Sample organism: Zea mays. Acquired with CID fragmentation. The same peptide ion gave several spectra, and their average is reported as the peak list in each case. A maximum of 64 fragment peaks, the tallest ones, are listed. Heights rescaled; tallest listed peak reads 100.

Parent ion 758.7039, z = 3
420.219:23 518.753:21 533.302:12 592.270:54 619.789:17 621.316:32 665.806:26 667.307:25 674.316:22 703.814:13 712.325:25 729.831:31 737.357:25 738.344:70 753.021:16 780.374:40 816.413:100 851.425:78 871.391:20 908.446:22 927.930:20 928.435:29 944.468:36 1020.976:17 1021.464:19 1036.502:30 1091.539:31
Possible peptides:
1) RGPSGPDAIGQM(ox)FQGPELWSK (0.99)
PTMs: oxidation on M12
Formula: C100H152N28O31S
Share of listed intensity explained: 89%
Ion assignments: 420.219 = y3, 518.753 = b11^2, 533.302 = y4, 592.270 = b12^2, 619.789 = y10^2, 665.806 = b13^2, 667.307 = b7, 703.814 = y12-17^2, 712.325 = y12^2, 729.831 = b14^2, 737.357 = precursor-64^3, 738.344 = b8, 753.021 = precursor-17^3, 816.413 = y7, 851.425 = b9, 871.391 = b17^2, 908.446 = b10, 927.930 = b18^2, 928.435 = b18^2 isotope, 944.468 = y8, 1020.976 = b19^2, 1021.464 = b19^2 isotope, 1036.502 = b11, 1091.539 = y9